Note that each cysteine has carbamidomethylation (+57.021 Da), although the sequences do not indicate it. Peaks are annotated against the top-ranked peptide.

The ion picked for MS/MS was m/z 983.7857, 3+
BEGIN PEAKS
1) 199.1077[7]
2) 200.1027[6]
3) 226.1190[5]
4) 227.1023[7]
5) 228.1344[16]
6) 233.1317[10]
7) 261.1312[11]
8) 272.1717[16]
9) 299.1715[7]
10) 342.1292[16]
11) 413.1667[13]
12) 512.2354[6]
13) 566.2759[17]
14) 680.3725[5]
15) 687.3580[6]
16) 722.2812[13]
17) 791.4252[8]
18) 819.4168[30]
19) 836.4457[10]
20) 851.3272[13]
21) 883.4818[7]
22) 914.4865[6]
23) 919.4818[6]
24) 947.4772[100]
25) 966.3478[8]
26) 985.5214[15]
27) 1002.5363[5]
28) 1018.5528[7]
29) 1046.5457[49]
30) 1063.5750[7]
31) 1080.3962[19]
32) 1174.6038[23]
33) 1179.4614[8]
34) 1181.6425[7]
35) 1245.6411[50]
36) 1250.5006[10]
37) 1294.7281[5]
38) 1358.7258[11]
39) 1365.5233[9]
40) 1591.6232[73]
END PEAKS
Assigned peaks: 199.1077 -> internal PE-CO, 200.1027 -> internal QA, 226.1190 -> internal APG, 227.1023 -> internal PE, 228.1344 -> internal VQ, 233.1317 -> a2, 299.1715 -> internal VQA, 342.1292 -> internal PED, 413.1667 -> internal PEDA, 512.2354 -> internal PEDAV, 566.2759 -> b5, 722.2812 -> y6, 791.4252 -> a8, 819.4168 -> b8, 851.3272 -> y7, 883.4818 -> b9-CH4SO, 919.4818 -> a9, 947.4772 -> b9, 966.3478 -> y8, 1018.5528 -> a10, 1046.5457 -> b10, 1080.3962 -> y9, 1174.6038 -> b11, 1179.4614 -> y10, 1181.6425 -> b12-CH4SO, 1245.6411 -> b12, 1250.5006 -> y11, 1294.7281 -> b13-CH4SO, 1358.7258 -> b13, 1365.5233 -> y12, 1591.6232 -> y14
Sequence: M[Oxidation]LPHAPGVQVQAIPEDAVNDESEDEDK
Est. probability: 99%
Other contenders: nothing close
Modified residues: oxidation on M1
Mass error: +0.2 ppm
Backbone bonds with an ion: 14 of 26
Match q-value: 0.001
Order not fixed by the main ion series: M1-A5, P6-V8, P14-E15, S22-K27

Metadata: Organisms in this study: Spodoptera frugiperda and Trichoplusia ni. Conditions of this sample: strain: Sf21; material: cells; extract: tryptic peptides, high pH reversed-phase prefractionated; method: MaxQuant Andromeda peak list, HCD FTMS. The protease used was trypsin. Fragment m/z values are singly charged equivalents where a charge could be assigned, and as recorded otherwise.